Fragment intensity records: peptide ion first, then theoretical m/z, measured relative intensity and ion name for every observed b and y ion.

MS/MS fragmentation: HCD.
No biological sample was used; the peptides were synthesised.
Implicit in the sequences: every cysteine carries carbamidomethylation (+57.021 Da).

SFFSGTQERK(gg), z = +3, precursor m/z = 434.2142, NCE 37
131.0815 12 y1^2+
235.1077 79 b2
261.1557 18 y1
388.2065 6 y5^2+
417.2568 33 y2
546.2994 60 y3
674.3580 74 y4
775.4057 72 y5
832.4272 100 y6
919.4592 84 y7

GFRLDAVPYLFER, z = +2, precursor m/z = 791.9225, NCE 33
175.1190 80 y1
205.0972 16 b2
304.1616 11 y2
361.1983 34 b3
428.7374 17 b8^2+
451.2299 7 y3
564.3140 5 y4
589.3093 100 b5
660.3464 22 b6
689.8775 13 y11^2+
759.4148 62 b7
824.4301 95 y6
923.4985 20 y7
994.5356 96 y8
1019.5309 39 b9
1109.5626 34 y9
1132.6150 24 b10
1222.6466 38 y10
1279.6833 9 b11
1408.7260 24 b12

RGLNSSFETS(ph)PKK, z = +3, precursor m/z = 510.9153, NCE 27
147.1128 14 y1
221.1321 3 b4^2+
264.6481 6 b5^2+
275.2078 2 y2
308.1641 5 b6^2+
327.2139 7 b3
372.2605 22 y3
441.2568 34 b4
446.2196 5 b8^2+
458.7124 11 y7^2+
528.2889 46 b5
539.2589 7 y4
615.3209 100 b6
640.3066 26 y5
762.3893 44 b7
769.3492 31 y6
891.4319 15 b8
916.4176 43 y7
1003.4496 5 y8

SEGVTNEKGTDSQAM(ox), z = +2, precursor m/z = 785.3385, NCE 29
166.0532 87 y1
217.0819 3 b2
237.0903 100 y2
274.1034 6 b3
365.1489 7 y3
373.1718 4 b4
452.1810 11 y4
474.2195 17 b5
559.7516 3 b11^2+
567.2079 3 y5
588.2624 3 b6
603.2676 3 b12^2+
667.2969 11 b13^2+
702.8155 7 b14^2+
717.3050 6 b7
725.2770 5 y7
845.4000 3 b8
853.3720 9 y8
902.4214 3 b9
982.4146 7 y9
1003.4691 7 b10
1096.4575 68 y10
1118.4960 14 b11
1205.5281 9 b12
1333.5867 20 b13
1404.6238 14 b14

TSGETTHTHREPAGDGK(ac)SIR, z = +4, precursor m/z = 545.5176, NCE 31
175.1190 3 y1
189.0870 14 b2
359.1981 1 y6^2+
375.1510 1 b4
375.2350 6 y3
471.7538 2 y9^2+
534.9413 7 y14^3+
536.2751 1 y10^2+
568.6239 4 y15^3+
602.3065 9 y16^3+
602.3621 8 y5
614.3256 6 y11^2+
645.3207 9 y17^3+
664.3278 100 y18^3+
682.8551 13 y12^2+
693.3385 76 y19^3+
717.3890 2 y6
733.3790 18 y13^2+
774.4105 3 y7
801.9084 10 y14^2+
852.4323 4 y15^2+
902.9561 2 y16^2+
942.5003 6 y9

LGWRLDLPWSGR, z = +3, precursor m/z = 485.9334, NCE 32
171.1128 6 b2
175.1190 14 y1
232.1404 5 y2
257.1502 2 b4^2+
301.6559 53 y5^2+
319.1725 46 y3
371.2057 9 b6^2+
476.2742 2 b8^2+
505.2518 72 y4
513.2932 4 b4
550.3040 2 y9^2+
602.3045 83 y5
626.3773 2 b5
643.3436 22 y10^2+
671.8544 60 y11^2+
715.3886 9 y6
741.4042 100 b6
830.4155 2 y7
854.4883 40 b7
943.4996 2 y8

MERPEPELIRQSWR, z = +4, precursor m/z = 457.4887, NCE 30
175.1190 5 y1
209.0994 1 b3^2+
261.0904 1 b2
322.1471 4 b5^2+
366.6986 2 y5^2+
370.6734 2 b6^2+
395.5560 12 y9^3+
417.1915 4 b3
423.2407 9 y6^2+
448.2303 1 y3
470.9211 2 y11^3+
479.7827 28 y7^2+
514.2442 1 b4
522.9548 21 y12^3+
544.3040 21 y8^2+
565.9691 100 y13^3+
576.2889 3 y4
592.8304 47 y9^2+
643.2868 13 b5
657.3517 2 y10^2+
705.8781 10 y11^2+
869.3822 2 b7

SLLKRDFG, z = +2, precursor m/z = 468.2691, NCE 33
201.1234 25 b2
223.1077 5 y2
311.6690 3 y5^2+
357.2189 7 b6^2+
368.2110 28 y6^2+
424.7531 13 y7^2+
494.2358 15 y4
622.3307 59 y5
713.4304 4 b6
735.4148 100 y6
848.4988 3 y7

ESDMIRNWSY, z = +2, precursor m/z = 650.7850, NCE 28
182.0812 100 y1
217.0819 12 b2
269.1132 78 y2
332.1089 32 b3
455.1925 3 y3
463.1493 9 b4
516.7320 7 b8^2+
560.2480 11 b9^2+
576.2334 3 b5
725.3365 83 y5
732.3345 15 b6
838.4206 69 y6
846.3774 33 b7
969.4611 30 y7
1032.4568 62 b8
1084.4880 64 y8
1119.4888 43 b9
1171.5200 14 y9

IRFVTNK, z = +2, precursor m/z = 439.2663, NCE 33
147.1128 88 y1
261.1557 35 y2
270.1924 47 b2
309.1921 9 b5^2+
362.2034 19 y3
366.2136 2 b6^2+
382.7243 5 y6^2+
417.2609 49 b3
461.2718 3 y4
516.3293 83 b4
608.3402 13 y5
617.3770 82 b5
731.4199 100 b6
764.4413 6 y6